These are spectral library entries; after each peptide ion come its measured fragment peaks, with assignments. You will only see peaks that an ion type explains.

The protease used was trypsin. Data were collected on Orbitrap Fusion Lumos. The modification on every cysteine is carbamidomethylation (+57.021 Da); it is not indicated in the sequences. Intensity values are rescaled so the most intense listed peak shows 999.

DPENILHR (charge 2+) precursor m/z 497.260
102.05 / 92 "Imm-E",
110.07 / 75 "Imm-H",
175.12 / 408 "y1",
185.09 / 388 "a2",
199.11 / 107 "internal-PE-CO",
213.09 / 258 "b2",
227.10 / 119 "internal-PE",
312.18 / 438 "y2",
324.12 / 104 "b3-H2O",
341.14 / 115 "internal-PEN",
342.13 / 180 "b3",
382.22 / 69 "y6-H2O++",
425.26 / 672 "y3",
454.23 / 67 "internal-PENI",
456.17 / 208 "b4",
538.35 / 349 "y4",
569.25 / 76 "b5",
635.36 / 70 "y5-NH3",
652.39 / 999 "y5",
781.43 / 708 "y6",
861.46 / 106 "y7-NH3",
878.48 / 835 "y7"
Confidence in the match: 99%